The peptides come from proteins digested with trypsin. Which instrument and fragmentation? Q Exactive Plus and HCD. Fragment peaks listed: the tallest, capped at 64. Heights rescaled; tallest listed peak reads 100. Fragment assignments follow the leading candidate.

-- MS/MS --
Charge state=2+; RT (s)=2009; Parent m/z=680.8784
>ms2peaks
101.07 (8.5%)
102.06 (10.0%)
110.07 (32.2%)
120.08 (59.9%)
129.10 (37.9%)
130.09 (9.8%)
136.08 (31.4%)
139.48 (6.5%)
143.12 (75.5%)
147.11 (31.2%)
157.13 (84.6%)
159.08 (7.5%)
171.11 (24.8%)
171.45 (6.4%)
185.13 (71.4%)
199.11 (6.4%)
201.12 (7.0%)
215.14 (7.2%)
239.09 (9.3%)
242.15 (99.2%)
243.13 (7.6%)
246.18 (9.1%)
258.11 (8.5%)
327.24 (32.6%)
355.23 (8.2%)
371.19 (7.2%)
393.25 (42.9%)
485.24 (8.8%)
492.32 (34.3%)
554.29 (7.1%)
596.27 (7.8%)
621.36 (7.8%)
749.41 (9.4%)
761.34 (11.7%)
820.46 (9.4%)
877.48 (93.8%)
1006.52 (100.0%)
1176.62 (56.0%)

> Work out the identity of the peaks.
- 101.07: immonium Q
- 102.06: immonium E
- 120.08: immonium F
- 129.10: y1-H2O
- 130.09: y1-NH3
- 143.12: LG-CO internal
- 147.11: y1
- 157.13: a2
- 171.11: LG internal
- 185.13: b2
- 215.14: IE-CO internal
- 242.15: b3
- 243.13: IE internal
- 246.18: y2
- 258.11: QE internal
- 327.24: a4
- 355.23: b4
- 371.19: IEGA internal
- 393.25: y3
- 492.32: y4
- 621.36: y5
- 749.41: y6
- 820.46: y7
- 877.48: y8
- 1006.52: y9
- 1176.62: y11

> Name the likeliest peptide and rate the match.
  ALGIEGAQEVFVK (confident, 99%)

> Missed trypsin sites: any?
None.

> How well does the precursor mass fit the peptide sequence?
Calculated m/z 680.8772 implies an error of +1.8 ppm.